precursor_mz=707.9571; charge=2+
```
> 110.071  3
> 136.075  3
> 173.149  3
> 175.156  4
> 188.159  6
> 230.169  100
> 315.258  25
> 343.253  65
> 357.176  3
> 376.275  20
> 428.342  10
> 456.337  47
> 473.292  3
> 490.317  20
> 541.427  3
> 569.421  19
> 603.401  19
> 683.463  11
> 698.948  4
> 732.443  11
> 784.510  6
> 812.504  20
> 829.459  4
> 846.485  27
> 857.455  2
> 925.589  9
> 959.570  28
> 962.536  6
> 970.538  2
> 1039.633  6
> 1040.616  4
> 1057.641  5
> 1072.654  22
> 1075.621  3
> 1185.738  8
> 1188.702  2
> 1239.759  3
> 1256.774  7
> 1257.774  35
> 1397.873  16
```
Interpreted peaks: cleaved tag (230.169), a1+ (315.258), b1+ (343.253), int INE (357.176), y1+ (376.275), a2+ (428.342), b2+ (456.337), y2-NH3+ (473.292), y2+ (490.317), a3+ (541.427), b3+ (569.421), y3+ (603.401), b4+ (683.463), prec-H2O++ (698.948), y4+ (732.443), a5+ (784.510), b5+ (812.504), y5-NH3+ (829.459), y5+ (846.485), b6+ (925.589), y6+ (959.570), b7+ (1039.633), y7+ (1072.654)
Best candidate: [TMT6plex]-LIINELNK[TMT6plex] 0.99
Elemental formula: C59[13C]8H117N13[15N]2O17 | Error: +2.5 ppm | Explained intensity: 81% | Cleavages seen: 7 of 7 | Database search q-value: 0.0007 | Residues whose order the peaks leave open: none

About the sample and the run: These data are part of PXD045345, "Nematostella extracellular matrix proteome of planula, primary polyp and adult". Organism of origin: Nematostella vectensis. Sample details: material: decellularized mesoglea (extracellular matrix). Digestion protease: trypsin. Mass spectrometer used: Q Exactive.